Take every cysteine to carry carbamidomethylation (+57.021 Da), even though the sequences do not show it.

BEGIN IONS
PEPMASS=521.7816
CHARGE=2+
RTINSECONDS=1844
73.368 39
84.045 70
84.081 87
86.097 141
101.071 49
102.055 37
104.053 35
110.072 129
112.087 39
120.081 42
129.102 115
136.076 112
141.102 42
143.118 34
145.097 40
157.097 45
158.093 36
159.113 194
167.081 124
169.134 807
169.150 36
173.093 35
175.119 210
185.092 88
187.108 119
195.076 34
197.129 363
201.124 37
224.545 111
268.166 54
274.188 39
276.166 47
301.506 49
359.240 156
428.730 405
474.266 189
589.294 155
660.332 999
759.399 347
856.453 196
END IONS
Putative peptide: VSPVADDLAR
How sure: 99%
Explained intensity: 79%
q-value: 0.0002
Source protein: CCA tRNA nucleotidyltransferase (OGH68_18555, A0ABY6IBP5)
Location: 26-35
Precursor neutral mass: 1041.549 Da
What each peak is:
86.10: immonium L/I
112.09: immonium R-NH3
157.10: int(SP-CO)
158.09: y1-NH3+
159.11: a2+
167.08: int(SP-H2O)
169.13: int(PV-CO)
175.12: y1+
185.09: int(SP)
187.11: b2+
197.13: int(PV)
268.17: int(PVA)
359.24: y3+
428.73: y8++
474.27: y4+
589.29: y5+
660.33: y6+
759.40: y7+
856.45: y8+

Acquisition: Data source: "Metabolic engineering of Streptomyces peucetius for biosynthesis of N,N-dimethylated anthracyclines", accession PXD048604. The sample was taken from Streptomyces peucetius subsp. caesius. Digestion protease: trypsin. How were the spectra acquired? On Q Exactive HF, using HCD.